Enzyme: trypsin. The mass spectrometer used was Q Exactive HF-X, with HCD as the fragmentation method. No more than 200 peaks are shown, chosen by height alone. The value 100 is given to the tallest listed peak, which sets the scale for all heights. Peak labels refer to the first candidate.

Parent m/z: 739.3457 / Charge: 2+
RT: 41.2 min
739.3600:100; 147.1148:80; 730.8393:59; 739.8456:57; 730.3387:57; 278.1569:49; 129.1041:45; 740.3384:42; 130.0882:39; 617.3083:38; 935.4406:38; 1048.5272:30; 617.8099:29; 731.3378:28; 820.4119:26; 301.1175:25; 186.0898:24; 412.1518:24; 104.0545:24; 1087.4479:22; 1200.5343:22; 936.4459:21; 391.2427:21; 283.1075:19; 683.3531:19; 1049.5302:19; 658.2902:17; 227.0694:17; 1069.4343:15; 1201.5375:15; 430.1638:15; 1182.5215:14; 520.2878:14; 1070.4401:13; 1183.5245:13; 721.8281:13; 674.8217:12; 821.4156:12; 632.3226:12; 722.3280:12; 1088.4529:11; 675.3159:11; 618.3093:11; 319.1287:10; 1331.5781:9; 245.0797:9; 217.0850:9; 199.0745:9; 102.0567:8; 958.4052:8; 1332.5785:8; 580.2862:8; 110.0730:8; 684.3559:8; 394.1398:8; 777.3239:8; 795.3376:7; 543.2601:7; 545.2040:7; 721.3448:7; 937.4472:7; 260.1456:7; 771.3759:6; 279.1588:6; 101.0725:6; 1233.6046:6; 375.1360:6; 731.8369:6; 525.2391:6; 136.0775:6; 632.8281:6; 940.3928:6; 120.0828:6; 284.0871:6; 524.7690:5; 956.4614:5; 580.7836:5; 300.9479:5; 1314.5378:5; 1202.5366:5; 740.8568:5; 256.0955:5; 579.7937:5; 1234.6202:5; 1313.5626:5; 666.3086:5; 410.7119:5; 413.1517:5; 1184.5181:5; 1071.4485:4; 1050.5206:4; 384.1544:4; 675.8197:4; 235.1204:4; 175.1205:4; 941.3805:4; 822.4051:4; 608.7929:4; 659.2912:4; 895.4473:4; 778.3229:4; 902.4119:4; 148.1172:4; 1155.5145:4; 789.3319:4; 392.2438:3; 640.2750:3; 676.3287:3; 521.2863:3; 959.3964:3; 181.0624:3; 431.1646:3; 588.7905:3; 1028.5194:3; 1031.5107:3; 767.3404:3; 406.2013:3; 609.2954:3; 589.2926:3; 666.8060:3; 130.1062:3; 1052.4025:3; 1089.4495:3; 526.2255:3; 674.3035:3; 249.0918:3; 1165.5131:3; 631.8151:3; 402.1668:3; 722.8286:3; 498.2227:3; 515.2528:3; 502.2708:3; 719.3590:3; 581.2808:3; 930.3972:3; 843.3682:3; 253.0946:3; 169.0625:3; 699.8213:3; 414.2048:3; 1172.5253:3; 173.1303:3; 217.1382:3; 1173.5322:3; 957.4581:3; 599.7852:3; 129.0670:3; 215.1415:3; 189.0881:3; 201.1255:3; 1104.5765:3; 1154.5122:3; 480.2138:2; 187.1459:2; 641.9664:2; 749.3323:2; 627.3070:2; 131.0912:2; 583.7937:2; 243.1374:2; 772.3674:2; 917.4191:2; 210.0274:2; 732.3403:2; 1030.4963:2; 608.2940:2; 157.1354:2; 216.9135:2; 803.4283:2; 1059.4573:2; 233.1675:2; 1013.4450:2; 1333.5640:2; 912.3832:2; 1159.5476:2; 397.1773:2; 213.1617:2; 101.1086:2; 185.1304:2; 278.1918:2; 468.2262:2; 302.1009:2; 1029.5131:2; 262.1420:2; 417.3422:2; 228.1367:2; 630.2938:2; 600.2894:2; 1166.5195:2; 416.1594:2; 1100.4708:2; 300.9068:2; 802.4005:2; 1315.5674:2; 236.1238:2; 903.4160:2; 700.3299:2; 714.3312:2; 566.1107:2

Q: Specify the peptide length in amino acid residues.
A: Its length is 12 residues.

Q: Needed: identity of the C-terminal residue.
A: Lysine, i.e. K.

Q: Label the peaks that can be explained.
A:
- 147.1148: y1 +K
- 278.1569: y2 +M
- 391.2427: y3 +L
- 520.2878: y4 +E
- 683.3531: y5 +Y
- 820.4119: y6 +H
- 410.7119: y6(2+)
- 935.4406: y7 +D
- 468.2262: y7(2+)
- 1048.5272: y8 +L
- 524.7690: y8(2+)
- 1233.6046: y10 +GQ
- 617.3083: y10(2+)
- 674.8217: y11(2+) +D
- 245.0797: b2 +ED
- 302.1009: b3 +G
- 430.1638: b4 +Q
- 795.3376: b7 +LDH
- 958.4052: b8 +Y
- 1087.4479: b9 +E
- 1200.5343: b10 +L
- 1331.5781: b11 +M
- 129.1041: y1-H2O
- 130.0882: y1-NH3
- 260.1456: y2-H2O
- 502.2708: y4-H2O
- 802.4005: y6-H2O
- 1031.5107: y8-NH3
- 579.7937: y9-H2O(2+)
- 580.2862: y9-NH3(2+)
- 608.7929: y10-NH3(2+)
- 666.3086: y11-NH3(2+)
- 227.0694: b2-H2O
- 412.1518: b4-H2O
- 525.2391: b5-H2O
- 526.2255: b5-NH3
- 777.3239: b7-H2O
- 940.3928: b8-H2O
- 941.3805: b8-NH3
- 1069.4343: b9-H2O
- 1182.5215: b10-H2O
- 1313.5626: b11-H2O
- 1314.5378: b11-NH3
- 102.0567: a1
- 217.0850: a2
- 402.1668: a4
- 767.3404: a7
- 1059.4573: a9
- 730.3387: parent-H2O(2+)
- 730.8393: parent-NH3(2+)
- 186.0898: internal GQ
- 215.1415: internal EL-CO
- 243.1374: internal EL
- 253.0946: internal DH
- 301.1175: internal DGQ
- 406.2013: internal YEL
- 414.2048: internal DGQL
- 416.1594: internal DHY
- 543.2601: internal HYEL
- 545.2040: internal DHYE
- 101.0725: immonium Q
- 101.1086: immonium K
- 104.0545: immonium M
- 110.0730: immonium H
- 136.0775: immonium Y
- 130.1062: y1-H2O 13C
- 131.0912: y1-NH3 13C
- 148.1172: y1 13C
- 279.1588: y2 13C
- 392.2438: y3 13C
- 413.1517: b4-H2O 13C
- 431.1646: b4 13C
- 521.2863: y4 13C
- 580.7836: y9-NH3(2+) 13C
- 581.2808: y9-NH3(2+) 13C2
- 609.2954: y10-NH3(2+) 13C
- 617.8099: y10(2+) 13C
- 618.3093: y10(2+) 13C2
- 666.8060: y11-NH3(2+) 13C
- 684.3559: y5 13C
- 731.3378: parent-NH3(2+) 13C
- 731.8369: parent-NH3(2+) 13C2
- 732.3403: parent-NH3(2+) 13C3
- 778.3229: b7-H2O 13C
- 821.4156: y6 13C
- 936.4459: y7 13C
- 937.4472: y7 13C2
- 1049.5302: y8 13C
- 1070.4401: b9-H2O 13C
- 1071.4485: b9-H2O 13C2
- 1088.4529: b9 13C
- 1089.4495: b9 13C2
- 1183.5245: b10-H2O 13C
- 1184.5181: b10-H2O 13C2
- 1201.5375: b10 13C
- 1202.5366: b10 13C2
- 1332.5785: b11 13C

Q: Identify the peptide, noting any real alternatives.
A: {"EDGQLDHYELMK": "99%"}